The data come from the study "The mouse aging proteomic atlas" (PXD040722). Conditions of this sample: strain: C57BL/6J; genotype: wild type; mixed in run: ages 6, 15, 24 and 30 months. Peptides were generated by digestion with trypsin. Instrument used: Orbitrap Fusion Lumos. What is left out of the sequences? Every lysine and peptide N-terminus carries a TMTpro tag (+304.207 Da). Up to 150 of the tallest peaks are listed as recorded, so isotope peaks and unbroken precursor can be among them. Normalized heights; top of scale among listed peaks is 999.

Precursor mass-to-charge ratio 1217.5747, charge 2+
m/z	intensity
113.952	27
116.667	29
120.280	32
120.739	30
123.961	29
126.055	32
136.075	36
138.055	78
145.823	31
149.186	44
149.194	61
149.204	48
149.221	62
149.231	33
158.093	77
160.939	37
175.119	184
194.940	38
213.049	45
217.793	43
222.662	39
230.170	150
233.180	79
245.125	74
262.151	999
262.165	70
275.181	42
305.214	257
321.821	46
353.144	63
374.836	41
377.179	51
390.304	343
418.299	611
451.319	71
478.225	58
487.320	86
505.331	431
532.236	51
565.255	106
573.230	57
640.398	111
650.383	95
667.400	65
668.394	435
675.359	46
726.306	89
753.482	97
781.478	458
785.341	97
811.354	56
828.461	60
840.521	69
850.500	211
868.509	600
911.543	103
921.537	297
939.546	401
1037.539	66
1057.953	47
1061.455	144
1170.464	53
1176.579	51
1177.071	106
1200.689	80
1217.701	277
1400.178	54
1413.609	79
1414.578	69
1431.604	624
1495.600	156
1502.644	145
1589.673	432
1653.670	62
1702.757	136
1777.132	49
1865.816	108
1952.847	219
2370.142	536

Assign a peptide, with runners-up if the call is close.
LSYLSAPGSEYSM(+15.99)YSTDSR - 99%

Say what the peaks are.
mz,ion
262.151,y2
1431.604,y13-CH4SO
418.299,b1
868.509,b5
781.478,b4
668.394,b3
1589.673,y15-CH4SO
505.331,b2
939.546,b6
390.304,a1
921.537,b6-H2O
305.214,intact tag
1952.847,y18-CH4SO
850.500,b5-H2O
175.119,y1
1495.600,y13
1502.644,y14-CH4SO
1061.455,y9-CH4SO
1702.757,y16-CH4SO
640.398,a3
1865.816,y17-CH4SO
565.255,y5
753.482,a4
650.383,b3-H2O
487.320,b2-H2O
158.093,y1-NH3
245.125,y2-NH3
840.521,a5
1653.670,y15
478.225,y4
811.354,y7-CH4SO
377.179,y3
136.075,imm. Y

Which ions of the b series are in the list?
b1, b2, b3, b4, b5 and b6.

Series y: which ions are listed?
y1, y2, y3, y4, y5, y13 and y15.

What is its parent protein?
Tight junction protein 1 (Tjp1, P39447), residues 820 to 838.